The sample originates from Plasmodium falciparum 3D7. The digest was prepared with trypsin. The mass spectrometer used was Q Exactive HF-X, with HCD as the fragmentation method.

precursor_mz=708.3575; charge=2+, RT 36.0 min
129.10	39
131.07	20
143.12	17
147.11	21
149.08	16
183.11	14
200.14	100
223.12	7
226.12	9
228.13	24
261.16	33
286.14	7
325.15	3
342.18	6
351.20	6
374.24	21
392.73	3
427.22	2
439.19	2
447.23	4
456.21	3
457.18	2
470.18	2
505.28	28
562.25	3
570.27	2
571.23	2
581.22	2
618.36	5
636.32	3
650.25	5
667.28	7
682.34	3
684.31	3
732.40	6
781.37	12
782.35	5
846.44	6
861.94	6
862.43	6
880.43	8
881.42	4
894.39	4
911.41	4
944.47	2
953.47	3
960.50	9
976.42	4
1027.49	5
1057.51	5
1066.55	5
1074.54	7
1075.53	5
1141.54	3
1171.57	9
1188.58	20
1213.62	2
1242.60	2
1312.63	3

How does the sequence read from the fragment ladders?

Charge 2+ and m/z 708.3575 put the neutral mass of the precursor at 1414.700 Da.

y series, read from the C-terminus, starting from water plus a proton (19.018):
y1 147.11: +128.09 = K
y2 261.16: +114.05 = N
y3 374.24: +113.08 = L/I
y4 505.28: +131.04 = M
y5 618.36: +113.08 = L/I
y6 732.40: +114.04 = N
y7 846.44: +114.04 = N
y8 960.50: +114.06 = N
y9 1074.54: +114.04 = N
y10 1188.58: +114.04 = N
Taking the last y ion from MH+ leaves 227.13 = a gap (could be A + R, or L/I + N, or Q + V, in either order)

Stepping through the b ions from the N-terminus, beginning from a proton (1.007):
b2 228.13: +227.12 = a gap (could be A + R, or L/I + N, or Q + V, in either order)
b3 342.18: +114.05 = N
b5 570.27: +228.09 = a gap (could be M + P, or N + N, in either order)
b6 684.31: +114.04 = N

These steps get as far as {227.12}NNNNNLMLNK, leaving the gaps open. I and L are not distinguished.

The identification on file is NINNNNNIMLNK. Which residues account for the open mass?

NI weighs 227.127, for the gap of 227.12.
Whole peptide: calculated 1414.699 Da, measured 1414.700.

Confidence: 0.99
Explained peaks: y1 = 147.11, y2 = 261.16, y3 = 374.24, y4 = 505.28, y5 = 618.36, y6 = 732.40, y7 = 846.44, y8 = 960.50, y9 = 1074.54, y10 = 1188.58, b2 = 228.13, b3 = 342.18, b5 = 570.27, b6 = 684.31, y1-H2O = 129.10, y9-NH3 = 1057.51, y10-NH3 = 1171.57, b3-NH3 = 325.15, b4-NH3 = 439.19, b6-NH3 = 667.28, a2 = 200.14, int. NNNN = 457.18